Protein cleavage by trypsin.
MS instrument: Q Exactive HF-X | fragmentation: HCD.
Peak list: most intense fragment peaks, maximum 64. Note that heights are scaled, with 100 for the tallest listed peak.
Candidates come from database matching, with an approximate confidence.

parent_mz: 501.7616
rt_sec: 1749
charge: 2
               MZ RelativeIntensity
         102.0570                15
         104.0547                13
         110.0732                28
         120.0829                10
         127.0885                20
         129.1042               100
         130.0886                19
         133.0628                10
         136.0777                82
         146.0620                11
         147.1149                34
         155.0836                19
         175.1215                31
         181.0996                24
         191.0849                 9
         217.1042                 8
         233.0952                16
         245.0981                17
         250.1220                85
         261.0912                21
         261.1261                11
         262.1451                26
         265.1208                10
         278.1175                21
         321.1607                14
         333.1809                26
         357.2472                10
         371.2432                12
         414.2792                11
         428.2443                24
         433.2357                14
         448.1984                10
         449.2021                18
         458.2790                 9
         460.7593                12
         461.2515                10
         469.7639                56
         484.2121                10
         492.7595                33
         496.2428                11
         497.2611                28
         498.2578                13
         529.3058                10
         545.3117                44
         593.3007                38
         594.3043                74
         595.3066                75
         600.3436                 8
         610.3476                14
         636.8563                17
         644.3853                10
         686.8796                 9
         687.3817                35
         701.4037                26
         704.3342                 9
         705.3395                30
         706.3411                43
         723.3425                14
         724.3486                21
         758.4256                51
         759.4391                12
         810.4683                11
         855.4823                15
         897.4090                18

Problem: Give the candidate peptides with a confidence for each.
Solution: M[Oxidation]PGGVSSPVR
Estimated probability: 0.99

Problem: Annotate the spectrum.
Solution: 104.0547 [immonium M]; 175.1215 [y1]; 181.0996 [b2-64]; 217.1042 [a2]; 245.0981 [b2]; 371.2432 [y3]; 428.2443 [y9^2]; 458.2790 [y4]; 469.7639 [prec-64^2]; 492.7595 [prec-18^2]; 545.3117 [y5]; 644.3853 [y6]; 701.4037 [y7]; 758.4256 [y8]; 855.4823 [y9]

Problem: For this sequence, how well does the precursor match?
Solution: That is an error of +12.2 ppm, since the calculated m/z is 501.7555.

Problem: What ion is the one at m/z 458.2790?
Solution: The ion observed at m/z 458.2790 is y4. It represents the last 4 residues (SPVR), charge 1+.

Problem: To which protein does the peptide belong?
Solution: Glutamate-1-semialdehyde 2,1-aminomutase (hemL, A0AAW9JUB4, Carnobacterium maltaromaticum), residues 18 to 27 (other genes whose proteins hold it: 1).

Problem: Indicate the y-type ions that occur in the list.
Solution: y1, y3, y4, y5, y6, y7, y8 and y9.